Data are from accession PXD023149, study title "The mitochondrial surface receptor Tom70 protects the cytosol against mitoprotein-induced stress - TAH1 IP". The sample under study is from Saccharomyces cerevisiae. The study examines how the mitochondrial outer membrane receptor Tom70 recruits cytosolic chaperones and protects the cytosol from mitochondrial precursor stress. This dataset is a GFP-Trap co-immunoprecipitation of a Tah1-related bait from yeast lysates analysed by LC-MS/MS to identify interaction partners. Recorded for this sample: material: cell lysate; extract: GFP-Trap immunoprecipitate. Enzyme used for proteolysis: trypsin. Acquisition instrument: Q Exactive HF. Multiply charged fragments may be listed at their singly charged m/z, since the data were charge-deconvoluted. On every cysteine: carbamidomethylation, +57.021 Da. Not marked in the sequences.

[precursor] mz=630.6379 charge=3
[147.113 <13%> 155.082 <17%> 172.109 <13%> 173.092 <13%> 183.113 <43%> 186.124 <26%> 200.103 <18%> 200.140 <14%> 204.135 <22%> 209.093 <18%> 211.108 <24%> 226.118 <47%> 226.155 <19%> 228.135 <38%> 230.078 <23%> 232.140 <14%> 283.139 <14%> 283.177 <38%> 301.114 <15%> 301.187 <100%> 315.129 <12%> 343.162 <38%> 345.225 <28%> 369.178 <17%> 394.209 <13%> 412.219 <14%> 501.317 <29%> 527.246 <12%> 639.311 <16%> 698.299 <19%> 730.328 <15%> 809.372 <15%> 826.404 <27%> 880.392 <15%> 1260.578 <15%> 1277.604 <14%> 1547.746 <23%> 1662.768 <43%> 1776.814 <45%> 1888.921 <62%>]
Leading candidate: LNDAQAPKEEDNNKPGK plus a sodium ion in place of a proton (+21.982 Da), site not determined, probability 0.40
Observed mass: 1888.892 Da
Explained peaks: 301.187 -> y3, 1776.814 -> y16, 1662.768 -> y15, 228.135 -> b2, 283.177 -> y3-H2O, 343.162 -> b3, 186.124 -> y2-H2O, 211.108 -> b2-NH3, 1547.746 -> y14, 230.078 -> ND internal, 204.135 -> y2, 226.155 -> PK internal, 200.103 -> AQ internal, 155.082 -> PG internal, 639.311 -> y11++, 880.392 -> y16-NH3++, 1260.578 -> y11-NH3, 301.114 -> NDA internal, 1277.604 -> y11, 200.140 -> a2, 147.113 -> y1, 172.109 -> AQ-CO internal, 315.129 -> DAQ internal